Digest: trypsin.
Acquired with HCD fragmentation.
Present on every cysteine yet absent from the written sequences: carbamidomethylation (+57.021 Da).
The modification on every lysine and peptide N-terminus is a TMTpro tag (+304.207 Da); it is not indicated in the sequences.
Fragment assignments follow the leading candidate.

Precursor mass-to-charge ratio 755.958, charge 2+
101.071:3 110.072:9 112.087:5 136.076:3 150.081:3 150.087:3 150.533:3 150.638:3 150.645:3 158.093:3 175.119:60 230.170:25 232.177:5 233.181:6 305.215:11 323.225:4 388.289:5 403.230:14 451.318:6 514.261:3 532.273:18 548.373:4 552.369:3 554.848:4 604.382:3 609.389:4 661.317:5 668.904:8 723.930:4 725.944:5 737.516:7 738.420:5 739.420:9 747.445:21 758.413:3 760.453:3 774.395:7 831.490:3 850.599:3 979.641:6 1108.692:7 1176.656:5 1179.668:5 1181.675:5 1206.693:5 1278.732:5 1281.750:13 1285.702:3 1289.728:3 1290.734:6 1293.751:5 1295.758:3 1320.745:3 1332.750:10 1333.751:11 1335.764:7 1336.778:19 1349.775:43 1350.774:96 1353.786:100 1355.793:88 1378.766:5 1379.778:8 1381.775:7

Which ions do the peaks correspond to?
ion	m/z
y1 +R	175.119
y3 +VE	403.230
y4 +E	532.273
y5 +E	661.317
y6 +L	774.395
b1 +K	737.516
b2 +L	850.599
b3 +E	979.641
b4 +E	1108.692
b4++	554.848
b5++ +V	604.382
b6++ +E	668.904
y1-NH3	158.093
y4-H2O	514.261
precursor-NH3++	747.445
immonium R-NH3	112.087
tag ion	305.215

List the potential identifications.
KLEEVER
Confidence in the match: almost certain

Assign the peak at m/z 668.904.
At m/z 668.904: b6++, corresponding to the first 6 residues (KLEEVE), charge 2+.

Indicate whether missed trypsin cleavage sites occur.
Yes, 1: after K1.

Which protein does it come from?
Kinesin-like protein KIF20B (KIF20B, Q96Q89, Homo sapiens), residues 1398 to 1404; number of other genes with the same peptide: 1.

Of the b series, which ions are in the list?
b1, b2, b3, b4, b5 and b6.